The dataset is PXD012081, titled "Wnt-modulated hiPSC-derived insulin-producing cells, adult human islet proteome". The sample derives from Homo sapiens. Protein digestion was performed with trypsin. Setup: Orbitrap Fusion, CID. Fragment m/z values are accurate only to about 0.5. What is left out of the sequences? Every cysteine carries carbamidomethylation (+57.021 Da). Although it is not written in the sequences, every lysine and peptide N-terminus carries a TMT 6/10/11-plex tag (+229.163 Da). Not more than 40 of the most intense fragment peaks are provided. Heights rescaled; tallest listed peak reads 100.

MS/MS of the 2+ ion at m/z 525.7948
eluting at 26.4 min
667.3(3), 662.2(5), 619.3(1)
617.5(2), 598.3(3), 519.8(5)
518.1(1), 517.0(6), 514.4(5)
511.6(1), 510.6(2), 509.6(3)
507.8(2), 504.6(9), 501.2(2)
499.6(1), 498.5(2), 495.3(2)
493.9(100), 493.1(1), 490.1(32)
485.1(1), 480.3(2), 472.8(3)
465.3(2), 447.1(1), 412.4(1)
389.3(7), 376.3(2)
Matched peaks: [(504.6, "y4"), (389.3, "y3"), (517.0, "p-H2O^2"), (662.2, "b4")]
Peptide: LGM[+15.9949]DLTR
Estimated confidence: 90%
Also possible: none close
Mods: oxidation on M3; Calculated mass: 1049.5742 Da; Mass error: +0.8 ppm; Intensity explained: 13%; Backbone bonds with an ion: 2 of 6; From protein: Oxysterol-binding protein-related protein 11 (OSBPL11, Q9BXB4); Precursor neutral mass: 1049.575 Da